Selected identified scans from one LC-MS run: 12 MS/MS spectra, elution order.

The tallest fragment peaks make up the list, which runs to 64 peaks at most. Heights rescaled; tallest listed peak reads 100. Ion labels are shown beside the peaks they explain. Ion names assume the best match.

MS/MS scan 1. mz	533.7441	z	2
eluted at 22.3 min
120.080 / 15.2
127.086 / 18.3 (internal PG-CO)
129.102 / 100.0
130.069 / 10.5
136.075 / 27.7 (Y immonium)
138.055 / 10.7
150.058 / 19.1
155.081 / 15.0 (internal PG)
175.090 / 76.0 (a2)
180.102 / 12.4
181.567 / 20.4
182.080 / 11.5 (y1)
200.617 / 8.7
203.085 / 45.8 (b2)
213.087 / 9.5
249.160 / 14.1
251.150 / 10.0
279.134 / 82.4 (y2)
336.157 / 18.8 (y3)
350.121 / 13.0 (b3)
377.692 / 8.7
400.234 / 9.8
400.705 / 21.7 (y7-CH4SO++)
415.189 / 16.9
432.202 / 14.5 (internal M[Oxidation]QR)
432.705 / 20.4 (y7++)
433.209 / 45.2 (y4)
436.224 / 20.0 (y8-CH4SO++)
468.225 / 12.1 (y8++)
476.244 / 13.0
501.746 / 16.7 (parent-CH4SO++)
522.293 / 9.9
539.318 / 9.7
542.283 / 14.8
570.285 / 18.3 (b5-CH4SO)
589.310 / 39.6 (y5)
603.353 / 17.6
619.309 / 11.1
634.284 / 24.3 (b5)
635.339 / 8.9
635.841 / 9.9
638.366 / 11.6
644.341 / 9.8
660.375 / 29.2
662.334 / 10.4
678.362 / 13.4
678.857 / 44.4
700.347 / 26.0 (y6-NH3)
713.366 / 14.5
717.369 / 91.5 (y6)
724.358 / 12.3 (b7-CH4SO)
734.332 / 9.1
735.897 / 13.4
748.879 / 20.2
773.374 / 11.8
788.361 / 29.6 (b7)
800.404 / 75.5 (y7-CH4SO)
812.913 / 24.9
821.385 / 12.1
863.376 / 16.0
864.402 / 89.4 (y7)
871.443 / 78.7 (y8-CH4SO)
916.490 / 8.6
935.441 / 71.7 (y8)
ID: MAM[Oxidation]QRPGPY
Confidence in the match: firm
Mods: oxidation on M3

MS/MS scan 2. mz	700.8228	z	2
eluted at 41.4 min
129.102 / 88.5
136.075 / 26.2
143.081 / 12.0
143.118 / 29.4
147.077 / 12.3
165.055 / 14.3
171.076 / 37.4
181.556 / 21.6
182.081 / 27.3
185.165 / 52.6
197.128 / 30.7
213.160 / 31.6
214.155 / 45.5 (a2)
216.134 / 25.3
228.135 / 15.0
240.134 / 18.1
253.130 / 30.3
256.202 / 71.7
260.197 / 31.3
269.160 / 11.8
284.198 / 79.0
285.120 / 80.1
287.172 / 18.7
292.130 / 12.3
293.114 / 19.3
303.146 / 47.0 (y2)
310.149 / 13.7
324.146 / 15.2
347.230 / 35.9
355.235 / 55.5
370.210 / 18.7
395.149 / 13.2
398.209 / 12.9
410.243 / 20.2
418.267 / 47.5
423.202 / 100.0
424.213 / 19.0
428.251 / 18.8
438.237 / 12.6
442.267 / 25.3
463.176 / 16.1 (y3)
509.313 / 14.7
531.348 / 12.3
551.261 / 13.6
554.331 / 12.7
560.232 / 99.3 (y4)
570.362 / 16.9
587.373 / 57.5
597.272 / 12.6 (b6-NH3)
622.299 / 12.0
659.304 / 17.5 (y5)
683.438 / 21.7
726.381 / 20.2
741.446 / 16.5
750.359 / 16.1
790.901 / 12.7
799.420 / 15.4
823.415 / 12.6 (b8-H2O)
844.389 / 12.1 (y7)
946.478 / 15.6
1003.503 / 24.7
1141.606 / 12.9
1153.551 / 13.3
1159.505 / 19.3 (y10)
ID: QISNNGQVPC[Carbamidomethyl]HF
Confidence in the match: firm
Mods: carbamidomethylation on C10; Species: Homo sapiens

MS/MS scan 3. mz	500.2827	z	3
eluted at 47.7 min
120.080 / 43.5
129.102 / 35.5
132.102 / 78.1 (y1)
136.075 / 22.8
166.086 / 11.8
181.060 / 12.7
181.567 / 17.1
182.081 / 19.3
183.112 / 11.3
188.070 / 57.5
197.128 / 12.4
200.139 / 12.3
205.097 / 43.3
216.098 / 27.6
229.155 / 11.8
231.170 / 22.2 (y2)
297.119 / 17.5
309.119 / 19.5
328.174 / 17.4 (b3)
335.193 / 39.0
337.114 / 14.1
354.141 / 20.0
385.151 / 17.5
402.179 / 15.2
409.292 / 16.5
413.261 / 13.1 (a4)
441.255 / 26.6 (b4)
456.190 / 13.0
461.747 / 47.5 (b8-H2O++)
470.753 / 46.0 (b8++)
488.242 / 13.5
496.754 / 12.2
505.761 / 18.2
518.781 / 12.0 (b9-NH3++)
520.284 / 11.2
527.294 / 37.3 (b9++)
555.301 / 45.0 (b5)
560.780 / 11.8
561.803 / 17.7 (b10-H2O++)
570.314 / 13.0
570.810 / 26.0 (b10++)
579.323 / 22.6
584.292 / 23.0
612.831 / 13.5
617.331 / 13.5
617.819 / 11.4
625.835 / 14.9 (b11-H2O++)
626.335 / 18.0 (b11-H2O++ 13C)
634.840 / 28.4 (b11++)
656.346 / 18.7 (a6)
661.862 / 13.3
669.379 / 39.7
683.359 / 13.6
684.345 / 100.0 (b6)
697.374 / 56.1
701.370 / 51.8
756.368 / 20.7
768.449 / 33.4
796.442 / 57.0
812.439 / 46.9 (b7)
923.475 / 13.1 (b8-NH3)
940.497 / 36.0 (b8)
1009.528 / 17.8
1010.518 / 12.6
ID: GRNINEKQISQVL
Confidence in the match: firm
Mods: none; Species: Homo sapiens

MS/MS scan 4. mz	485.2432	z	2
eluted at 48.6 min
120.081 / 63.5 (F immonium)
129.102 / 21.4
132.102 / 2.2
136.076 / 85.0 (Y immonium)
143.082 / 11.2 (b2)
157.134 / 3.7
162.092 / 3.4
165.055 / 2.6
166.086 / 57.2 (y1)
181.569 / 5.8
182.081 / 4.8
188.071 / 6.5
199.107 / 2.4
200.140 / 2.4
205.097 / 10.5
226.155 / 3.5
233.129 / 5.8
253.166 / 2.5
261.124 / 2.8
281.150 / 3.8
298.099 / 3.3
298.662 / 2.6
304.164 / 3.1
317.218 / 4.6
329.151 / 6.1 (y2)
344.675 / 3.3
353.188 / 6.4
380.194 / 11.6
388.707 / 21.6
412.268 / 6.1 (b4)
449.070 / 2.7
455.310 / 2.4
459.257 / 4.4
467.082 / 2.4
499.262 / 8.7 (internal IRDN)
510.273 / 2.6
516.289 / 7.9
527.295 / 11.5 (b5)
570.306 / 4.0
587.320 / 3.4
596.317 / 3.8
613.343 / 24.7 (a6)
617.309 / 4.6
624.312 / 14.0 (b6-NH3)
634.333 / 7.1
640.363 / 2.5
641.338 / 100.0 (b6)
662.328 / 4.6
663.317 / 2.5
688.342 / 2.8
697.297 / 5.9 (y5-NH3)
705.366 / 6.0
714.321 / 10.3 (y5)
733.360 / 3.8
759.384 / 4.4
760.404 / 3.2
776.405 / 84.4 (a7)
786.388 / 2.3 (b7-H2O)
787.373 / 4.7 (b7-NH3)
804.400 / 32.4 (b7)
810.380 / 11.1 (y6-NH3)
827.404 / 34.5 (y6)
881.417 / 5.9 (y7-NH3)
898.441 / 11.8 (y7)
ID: AAIRDNYF
Confidence in the match: firm
Mods: none

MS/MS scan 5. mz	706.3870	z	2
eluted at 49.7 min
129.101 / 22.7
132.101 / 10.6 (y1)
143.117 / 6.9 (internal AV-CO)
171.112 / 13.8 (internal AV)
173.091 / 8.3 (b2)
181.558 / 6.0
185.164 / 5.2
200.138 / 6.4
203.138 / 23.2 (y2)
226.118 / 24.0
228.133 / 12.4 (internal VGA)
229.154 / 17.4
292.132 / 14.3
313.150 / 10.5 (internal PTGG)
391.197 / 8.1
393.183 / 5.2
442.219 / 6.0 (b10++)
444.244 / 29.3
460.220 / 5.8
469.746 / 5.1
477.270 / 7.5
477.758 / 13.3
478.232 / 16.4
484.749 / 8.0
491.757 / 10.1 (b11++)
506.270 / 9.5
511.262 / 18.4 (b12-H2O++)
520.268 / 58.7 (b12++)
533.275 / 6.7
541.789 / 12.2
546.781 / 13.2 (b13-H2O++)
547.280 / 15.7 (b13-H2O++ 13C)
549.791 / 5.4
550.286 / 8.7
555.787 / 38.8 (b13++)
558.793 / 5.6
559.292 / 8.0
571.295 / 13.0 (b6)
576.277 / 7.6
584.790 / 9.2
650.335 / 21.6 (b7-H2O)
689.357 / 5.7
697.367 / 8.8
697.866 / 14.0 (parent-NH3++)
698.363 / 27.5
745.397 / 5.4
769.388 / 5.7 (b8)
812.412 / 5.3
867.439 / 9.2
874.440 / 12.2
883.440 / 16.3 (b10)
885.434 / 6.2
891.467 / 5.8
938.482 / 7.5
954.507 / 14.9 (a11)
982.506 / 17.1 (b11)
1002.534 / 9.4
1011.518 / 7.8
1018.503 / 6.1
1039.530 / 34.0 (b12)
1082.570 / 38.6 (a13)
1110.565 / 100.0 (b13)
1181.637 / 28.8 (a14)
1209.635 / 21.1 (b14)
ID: ATGNARPTGGVGAVAL
Confidence in the match: firm
Mods: none; Species: Homo sapiens

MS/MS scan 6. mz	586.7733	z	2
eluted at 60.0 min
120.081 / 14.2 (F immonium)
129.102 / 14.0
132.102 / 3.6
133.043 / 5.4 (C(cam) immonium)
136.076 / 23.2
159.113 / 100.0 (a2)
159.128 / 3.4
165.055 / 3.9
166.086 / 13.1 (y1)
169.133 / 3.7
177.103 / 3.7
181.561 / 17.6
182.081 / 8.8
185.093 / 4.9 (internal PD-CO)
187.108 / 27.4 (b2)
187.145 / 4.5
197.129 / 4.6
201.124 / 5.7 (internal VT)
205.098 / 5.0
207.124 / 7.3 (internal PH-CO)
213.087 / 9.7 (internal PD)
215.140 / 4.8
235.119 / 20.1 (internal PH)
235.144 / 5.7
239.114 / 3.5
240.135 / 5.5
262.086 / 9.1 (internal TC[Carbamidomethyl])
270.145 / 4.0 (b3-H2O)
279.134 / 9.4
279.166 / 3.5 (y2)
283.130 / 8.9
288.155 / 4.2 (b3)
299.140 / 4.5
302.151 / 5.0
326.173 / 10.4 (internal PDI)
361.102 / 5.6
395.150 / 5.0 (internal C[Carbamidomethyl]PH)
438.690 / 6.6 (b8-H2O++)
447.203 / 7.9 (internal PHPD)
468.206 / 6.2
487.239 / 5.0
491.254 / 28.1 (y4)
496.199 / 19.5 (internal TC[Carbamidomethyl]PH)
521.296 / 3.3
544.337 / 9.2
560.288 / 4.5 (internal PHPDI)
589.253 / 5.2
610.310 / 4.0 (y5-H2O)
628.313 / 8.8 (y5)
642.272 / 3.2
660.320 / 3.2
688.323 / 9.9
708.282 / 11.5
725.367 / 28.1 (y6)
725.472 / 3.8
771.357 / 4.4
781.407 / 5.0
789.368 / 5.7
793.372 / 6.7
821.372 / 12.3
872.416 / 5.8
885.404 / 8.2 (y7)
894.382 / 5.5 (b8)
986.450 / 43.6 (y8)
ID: SVTC[Carbamidomethyl]PHPDIF
Confidence in the match: firm
Mods: carbamidomethylation on C4; Species: Homo sapiens

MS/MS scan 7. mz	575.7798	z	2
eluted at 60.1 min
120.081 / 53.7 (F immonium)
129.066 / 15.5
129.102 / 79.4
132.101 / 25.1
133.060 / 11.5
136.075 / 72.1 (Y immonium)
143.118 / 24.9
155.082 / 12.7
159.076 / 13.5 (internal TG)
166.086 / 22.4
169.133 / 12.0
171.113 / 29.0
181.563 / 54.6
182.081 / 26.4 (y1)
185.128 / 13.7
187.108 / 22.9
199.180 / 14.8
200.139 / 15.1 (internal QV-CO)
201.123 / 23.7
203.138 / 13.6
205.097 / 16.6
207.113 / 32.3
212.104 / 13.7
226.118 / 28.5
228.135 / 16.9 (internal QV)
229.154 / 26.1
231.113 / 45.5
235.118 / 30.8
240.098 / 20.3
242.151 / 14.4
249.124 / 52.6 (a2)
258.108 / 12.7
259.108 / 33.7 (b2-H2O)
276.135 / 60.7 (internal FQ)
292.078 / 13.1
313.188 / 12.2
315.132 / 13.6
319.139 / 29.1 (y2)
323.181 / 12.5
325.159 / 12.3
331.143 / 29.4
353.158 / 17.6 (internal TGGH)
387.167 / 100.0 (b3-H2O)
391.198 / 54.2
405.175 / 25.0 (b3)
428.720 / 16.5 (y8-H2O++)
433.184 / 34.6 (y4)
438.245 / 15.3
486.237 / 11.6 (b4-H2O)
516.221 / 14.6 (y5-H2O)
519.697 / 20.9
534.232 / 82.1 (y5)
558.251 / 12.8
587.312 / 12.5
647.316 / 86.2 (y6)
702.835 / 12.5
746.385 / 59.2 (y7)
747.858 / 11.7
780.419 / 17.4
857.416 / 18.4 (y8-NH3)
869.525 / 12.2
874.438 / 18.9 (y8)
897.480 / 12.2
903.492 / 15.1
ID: EFQVITGGHY
Confidence in the match: firm
Mods: none

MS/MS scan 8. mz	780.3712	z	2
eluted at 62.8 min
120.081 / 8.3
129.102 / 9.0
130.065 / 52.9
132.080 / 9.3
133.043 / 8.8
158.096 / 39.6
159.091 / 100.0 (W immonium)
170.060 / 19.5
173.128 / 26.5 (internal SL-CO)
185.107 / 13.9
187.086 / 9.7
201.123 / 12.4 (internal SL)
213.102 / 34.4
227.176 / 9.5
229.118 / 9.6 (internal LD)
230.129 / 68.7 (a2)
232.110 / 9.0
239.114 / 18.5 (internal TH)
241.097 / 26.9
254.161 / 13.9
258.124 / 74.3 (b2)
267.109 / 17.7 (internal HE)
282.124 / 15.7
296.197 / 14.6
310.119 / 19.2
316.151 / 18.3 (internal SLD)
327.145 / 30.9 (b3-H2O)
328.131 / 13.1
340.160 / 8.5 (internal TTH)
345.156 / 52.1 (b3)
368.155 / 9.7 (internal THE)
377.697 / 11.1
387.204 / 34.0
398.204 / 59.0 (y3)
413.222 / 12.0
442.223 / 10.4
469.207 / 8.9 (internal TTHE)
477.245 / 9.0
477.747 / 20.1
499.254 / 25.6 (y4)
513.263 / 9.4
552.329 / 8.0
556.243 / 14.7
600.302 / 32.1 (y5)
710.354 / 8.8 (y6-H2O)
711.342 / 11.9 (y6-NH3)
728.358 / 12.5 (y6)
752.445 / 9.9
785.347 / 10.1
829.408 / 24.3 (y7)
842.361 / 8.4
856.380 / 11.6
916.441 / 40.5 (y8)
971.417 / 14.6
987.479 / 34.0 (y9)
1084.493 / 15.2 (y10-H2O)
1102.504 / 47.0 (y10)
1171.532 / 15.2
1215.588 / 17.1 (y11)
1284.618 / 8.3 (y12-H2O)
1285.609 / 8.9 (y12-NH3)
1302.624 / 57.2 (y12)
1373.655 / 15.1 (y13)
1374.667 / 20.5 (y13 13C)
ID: WASLDASTQTTHEL
Confidence in the match: firm
Mods: none; Species: Homo sapiens

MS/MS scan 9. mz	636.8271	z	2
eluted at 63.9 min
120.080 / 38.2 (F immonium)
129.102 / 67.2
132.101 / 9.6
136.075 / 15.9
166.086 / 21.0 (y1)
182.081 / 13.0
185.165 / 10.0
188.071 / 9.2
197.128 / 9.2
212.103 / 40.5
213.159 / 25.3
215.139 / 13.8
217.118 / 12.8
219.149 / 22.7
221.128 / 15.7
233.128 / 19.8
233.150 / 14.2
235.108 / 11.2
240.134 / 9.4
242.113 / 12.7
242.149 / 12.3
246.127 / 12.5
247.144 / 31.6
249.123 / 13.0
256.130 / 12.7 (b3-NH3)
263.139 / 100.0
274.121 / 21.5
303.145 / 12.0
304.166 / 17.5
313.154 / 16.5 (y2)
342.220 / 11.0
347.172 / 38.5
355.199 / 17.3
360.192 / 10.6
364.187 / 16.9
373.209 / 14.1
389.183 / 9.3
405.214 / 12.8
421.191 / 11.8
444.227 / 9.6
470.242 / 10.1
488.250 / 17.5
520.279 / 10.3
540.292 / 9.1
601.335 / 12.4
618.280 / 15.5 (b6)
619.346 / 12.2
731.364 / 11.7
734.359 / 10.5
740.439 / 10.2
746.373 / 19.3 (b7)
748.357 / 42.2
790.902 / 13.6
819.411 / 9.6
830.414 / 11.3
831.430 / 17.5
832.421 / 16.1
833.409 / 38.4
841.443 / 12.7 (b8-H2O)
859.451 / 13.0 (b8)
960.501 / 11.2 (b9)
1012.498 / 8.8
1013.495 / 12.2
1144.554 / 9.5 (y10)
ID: KSGDTEKITFF
Confidence in the match: good
Mods: none; Species: Homo sapiens

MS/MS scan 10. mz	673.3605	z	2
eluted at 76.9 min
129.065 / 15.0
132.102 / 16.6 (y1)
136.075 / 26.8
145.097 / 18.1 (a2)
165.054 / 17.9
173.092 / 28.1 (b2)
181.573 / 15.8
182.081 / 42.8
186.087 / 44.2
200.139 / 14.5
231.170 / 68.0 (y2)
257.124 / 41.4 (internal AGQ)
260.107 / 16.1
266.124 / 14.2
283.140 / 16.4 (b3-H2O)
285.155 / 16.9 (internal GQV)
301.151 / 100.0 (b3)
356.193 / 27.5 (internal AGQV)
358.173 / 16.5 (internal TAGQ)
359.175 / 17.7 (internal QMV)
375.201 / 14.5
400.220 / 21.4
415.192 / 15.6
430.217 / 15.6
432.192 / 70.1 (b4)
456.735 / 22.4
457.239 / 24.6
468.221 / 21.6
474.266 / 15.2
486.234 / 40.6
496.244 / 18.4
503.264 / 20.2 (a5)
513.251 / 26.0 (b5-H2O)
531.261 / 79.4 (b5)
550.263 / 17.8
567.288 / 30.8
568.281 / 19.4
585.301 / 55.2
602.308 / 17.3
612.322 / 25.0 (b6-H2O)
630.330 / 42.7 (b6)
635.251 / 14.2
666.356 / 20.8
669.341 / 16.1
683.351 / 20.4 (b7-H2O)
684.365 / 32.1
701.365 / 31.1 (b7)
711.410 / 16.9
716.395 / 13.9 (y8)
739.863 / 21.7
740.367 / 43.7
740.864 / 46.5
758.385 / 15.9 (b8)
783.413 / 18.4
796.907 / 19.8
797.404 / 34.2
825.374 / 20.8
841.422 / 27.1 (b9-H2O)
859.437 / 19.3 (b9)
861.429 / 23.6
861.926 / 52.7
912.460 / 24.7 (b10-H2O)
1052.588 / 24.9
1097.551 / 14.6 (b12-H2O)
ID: TAQMVVAGTAGQVL
Confidence in the match: firm
Mods: none; Species: Homo sapiens

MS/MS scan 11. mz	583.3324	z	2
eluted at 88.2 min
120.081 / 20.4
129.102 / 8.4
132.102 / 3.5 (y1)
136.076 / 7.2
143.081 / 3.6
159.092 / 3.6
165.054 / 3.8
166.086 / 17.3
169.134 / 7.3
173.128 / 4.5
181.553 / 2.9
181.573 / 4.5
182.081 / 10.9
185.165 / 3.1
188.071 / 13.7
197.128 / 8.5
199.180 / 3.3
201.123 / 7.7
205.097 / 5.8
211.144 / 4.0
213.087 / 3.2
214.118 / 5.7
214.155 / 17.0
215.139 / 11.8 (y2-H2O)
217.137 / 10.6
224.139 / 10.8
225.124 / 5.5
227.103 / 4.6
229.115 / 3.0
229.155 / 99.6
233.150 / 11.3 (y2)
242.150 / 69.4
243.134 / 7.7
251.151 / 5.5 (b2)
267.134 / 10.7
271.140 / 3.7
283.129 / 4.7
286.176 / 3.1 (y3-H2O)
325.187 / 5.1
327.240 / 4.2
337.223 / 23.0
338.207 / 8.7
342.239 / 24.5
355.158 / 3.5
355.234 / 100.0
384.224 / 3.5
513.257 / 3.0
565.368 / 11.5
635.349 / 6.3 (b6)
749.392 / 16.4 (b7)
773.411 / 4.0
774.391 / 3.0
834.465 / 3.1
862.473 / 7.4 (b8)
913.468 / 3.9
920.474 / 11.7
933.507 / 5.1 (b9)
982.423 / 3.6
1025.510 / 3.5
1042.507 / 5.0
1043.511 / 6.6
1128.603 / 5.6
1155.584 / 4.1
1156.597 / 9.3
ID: LHVEGVNLATL
Confidence in the match: good
Mods: none

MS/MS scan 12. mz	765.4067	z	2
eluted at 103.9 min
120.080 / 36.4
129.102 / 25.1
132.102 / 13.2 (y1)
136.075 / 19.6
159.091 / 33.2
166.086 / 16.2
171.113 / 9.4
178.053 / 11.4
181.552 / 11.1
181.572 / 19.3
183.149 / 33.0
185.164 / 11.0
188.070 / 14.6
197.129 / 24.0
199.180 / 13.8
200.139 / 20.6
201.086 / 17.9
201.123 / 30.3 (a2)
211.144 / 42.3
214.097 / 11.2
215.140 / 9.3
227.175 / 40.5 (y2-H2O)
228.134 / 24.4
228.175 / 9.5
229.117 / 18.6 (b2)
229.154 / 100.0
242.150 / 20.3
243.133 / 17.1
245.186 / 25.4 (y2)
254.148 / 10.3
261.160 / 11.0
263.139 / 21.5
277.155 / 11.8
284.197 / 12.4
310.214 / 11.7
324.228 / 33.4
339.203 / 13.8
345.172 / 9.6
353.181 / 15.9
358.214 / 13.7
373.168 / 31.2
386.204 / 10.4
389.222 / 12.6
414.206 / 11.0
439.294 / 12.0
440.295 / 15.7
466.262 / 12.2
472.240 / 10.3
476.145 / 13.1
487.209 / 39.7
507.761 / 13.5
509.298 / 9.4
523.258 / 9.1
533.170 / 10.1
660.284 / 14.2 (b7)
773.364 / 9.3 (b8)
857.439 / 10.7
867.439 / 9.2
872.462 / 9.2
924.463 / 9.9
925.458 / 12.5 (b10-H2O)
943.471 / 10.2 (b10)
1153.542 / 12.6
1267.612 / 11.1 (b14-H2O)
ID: DLTDSGAIVAAAAEIL
Confidence in the match: good
Mods: none; Species: Homo sapiens

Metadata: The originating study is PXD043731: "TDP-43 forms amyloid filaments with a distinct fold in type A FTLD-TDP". Sample: Homo sapiens. enzyme=chymotrypsin. Instrument: Orbitrap Eclipse (fragmentation by HCD).